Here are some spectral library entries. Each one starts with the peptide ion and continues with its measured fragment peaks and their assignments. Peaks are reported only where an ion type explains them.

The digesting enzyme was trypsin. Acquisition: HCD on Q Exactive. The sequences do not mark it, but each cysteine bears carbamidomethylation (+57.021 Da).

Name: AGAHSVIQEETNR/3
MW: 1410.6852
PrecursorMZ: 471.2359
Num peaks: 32
110.071 840 imm. H
112.087 91 imm. R-NH3
129.066 225 b2
158.092 210 y1-NH3
169.097 145 internal SV-H2O
175.119 921 y1
181.108 230 internal AH-CO
187.107 625 internal SV
209.103 853 internal AH
216.098 146 internal TN
272.134 256 y2-NH3
289.161 205 y2
309.164 150 a4
337.161 233 b4
373.183 133 y3-NH3
379.674 235 y6-H2O 2+
390.209 990 y3
406.182 326 b5-H2O
424.192 383 b5
495.267 327 a6
501.238 269 y4-H2O
505.251 828 b6-H2O
519.250 835 y4
523.262 902 b6
608.352 163 a7
618.340 188 b7-H2O
630.283 260 y5-H2O
636.348 445 b7
648.292 999 y5
758.338 122 y6-H2O
759.326 698 y6-NH3
776.352 316 y6
Reliability: almost certain

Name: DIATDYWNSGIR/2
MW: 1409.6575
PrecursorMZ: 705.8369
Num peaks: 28
136.075 77 imm. Y
145.097 57 internal AT-CO
155.081 32 internal AT-H2O
159.091 48 imm. W
173.092 71 internal AT
175.119 136 y1
201.123 999 a2
217.081 23 internal TD
229.118 503 b2
270.108 62 internal ATD-H2O
288.118 60 internal ATD
288.200 19 y2
300.155 118 b3
345.223 51 y3
350.147 22 internal YW
380.143 28 internal TDY
401.201 32 b4
415.226 16 y4-NH3
432.255 84 y4
498.221 24 b5-H2O
529.268 37 y5-NH3
546.300 187 y5
582.774 31 y10-H2O 2+
732.377 320 y6
895.440 335 y7
1010.466 297 y8
1111.514 245 y9
1182.548 249 y10
Reliability: almost certain

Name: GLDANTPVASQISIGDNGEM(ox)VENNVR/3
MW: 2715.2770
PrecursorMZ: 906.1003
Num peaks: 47
143.118 423 a2
159.076 160 internal AS
169.133 196 internal PV-CO
171.112 294 b2
175.119 510 y1
187.071 144 internal DA
197.128 331 internal PV
216.097 413 internal NT
268.165 229 internal PVA
269.123 122 internal ANT-H2O
274.186 305 y2
286.139 490 b3
287.135 274 internal ANT
301.114 154 internal DAN
329.181 215 a4
357.177 167 b4
388.228 243 y3
402.162 107 internal DANT
454.193 145 b5-NH3
483.254 375 internal PVASQ
485.241 97 y4-NH3
502.273 537 y4
554.255 343 b6-H2O
555.240 362 b6-NH3
572.262 331 b6
580.248 90 y10-H2O 2+
596.337 223 internal PVASQI
613.298 99 y5-H2O
614.291 117 y5-NH3
631.316 999 y5
730.376 498 y6
751.361 150 b8-NH3
813.419 302 y7-CH4SO
877.418 587 y7
908.446 120 b10-H2O
999.483 205 y9-CH4SO
1036.511 158 b11-H2O
1037.488 129 b11-NH3
1063.477 268 y9
1177.516 146 y10
1285.573 480 y12-CH4SO
1292.565 129 y11
1332.547 162 y12-NH3
1349.562 449 y12
1462.647 106 y13
1463.641 163 y13 isotope
1549.676 228 y14
Reliability: almost certain

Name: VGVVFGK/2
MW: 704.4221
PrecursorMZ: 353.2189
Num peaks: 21
120.081 197 imm. F
129.102 471 a2
130.086 95 y1-NH3
147.113 216 y1
157.097 325 b2
171.149 91 internal VV-CO
186.124 103 y2-H2O
187.108 44 y2-NH3
199.144 73 internal VV
204.135 636 y2
205.097 23 internal FG
219.149 89 internal VF-CO
247.146 60 internal VF
256.165 480 b3
304.165 68 internal VFG
333.192 69 y3-H2O
351.202 999 y3
432.257 46 y4-H2O
450.271 413 y4
549.338 150 y5
606.359 811 y6
Reliability: almost certain

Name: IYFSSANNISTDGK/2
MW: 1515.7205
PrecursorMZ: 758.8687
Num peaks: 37
120.081 301 imm. F
129.102 135 y1-H2O
130.086 90 y1-NH3
136.076 784 imm. Y
147.113 143 y1
173.128 422 internal IS-CO
186.124 30 y2-H2O
187.108 27 y2-NH3
201.123 178 internal IS
204.133 144 y2
207.112 56 internal FS-CO
229.094 31 internal NN
235.107 74 internal FS
249.159 999 a2
277.154 528 b2
283.143 157 internal YF-CO
311.136 47 internal YF
319.161 125 y3
342.176 39 internal NNI
380.158 24 internal YFS-H2O
398.168 29 internal YFS
420.209 142 y4
424.224 34 b3
489.228 49 y5-H2O
507.240 455 y5
620.322 94 y6
734.361 117 y7
848.412 151 y8
919.444 137 y9
1006.479 198 y10
1075.506 50 y11-H2O
1076.488 37 y11-NH3
1093.511 373 y11
1222.568 31 y12-H2O
1223.557 53 y12-NH3
1240.578 350 y12
1403.640 50 y13
Reliability: almost certain

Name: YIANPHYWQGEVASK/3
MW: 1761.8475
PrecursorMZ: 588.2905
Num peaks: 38
110.071 61 imm. H
129.102 131 y1-H2O
130.086 72 y1-NH3
136.076 999 imm. Y
141.066 28 internal AS-H2O
147.113 130 y1
157.134 24 internal IA-CO
159.077 20 internal AS
159.092 37 imm. W
169.061 19 internal GE-H2O
171.113 27 internal VA
185.130 26 internal IA
186.086 73 internal AN
187.071 28 internal GE
207.123 60 internal PH-CO
216.134 36 y2-H2O
234.144 174 y2
235.118 239 internal PH
249.159 671 a2
258.143 20 y5-H2O 2+
273.133 24 internal HY-CO
277.154 93 b2
301.128 32 internal HY
305.181 117 y3
404.250 57 y4
420.198 55 internal ANPH
444.225 32 b4-H2O
590.312 74 y6
602.790 127 y10 2+
642.310 38 y11-H2O 2+
651.316 163 y11 2+
701.342 30 y7-NH3
718.368 38 y7
743.856 73 y13 2+
800.390 20 y14 2+
904.452 128 y8
1067.516 199 y9
1204.570 30 y10
Reliability: almost certain